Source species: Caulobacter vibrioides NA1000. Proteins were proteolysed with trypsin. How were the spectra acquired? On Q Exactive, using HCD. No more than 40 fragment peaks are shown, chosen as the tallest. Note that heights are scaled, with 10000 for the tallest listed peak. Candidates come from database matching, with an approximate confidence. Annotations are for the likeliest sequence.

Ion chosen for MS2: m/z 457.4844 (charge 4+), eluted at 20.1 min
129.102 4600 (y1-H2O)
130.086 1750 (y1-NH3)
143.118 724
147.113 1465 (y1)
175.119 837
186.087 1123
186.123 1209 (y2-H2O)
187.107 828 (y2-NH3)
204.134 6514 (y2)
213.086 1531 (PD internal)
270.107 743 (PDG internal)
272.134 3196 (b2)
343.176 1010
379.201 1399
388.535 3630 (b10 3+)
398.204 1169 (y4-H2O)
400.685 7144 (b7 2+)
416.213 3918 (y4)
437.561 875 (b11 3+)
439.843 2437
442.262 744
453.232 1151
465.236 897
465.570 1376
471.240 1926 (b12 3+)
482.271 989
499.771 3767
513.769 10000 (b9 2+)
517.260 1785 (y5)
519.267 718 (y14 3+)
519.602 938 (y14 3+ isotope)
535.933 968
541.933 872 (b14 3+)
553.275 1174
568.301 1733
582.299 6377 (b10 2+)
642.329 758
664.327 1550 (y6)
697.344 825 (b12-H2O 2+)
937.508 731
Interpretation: RDARGEDLLHFTPDGK (99%)
PTMs: none | Chemical formula: C78H123N25O26 | Precursor mass error: +0.8 ppm | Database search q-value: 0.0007 | Species: Caulobacter vibrioides | Residues the ladder does not order: R1-D2, A3-D7, P13-D14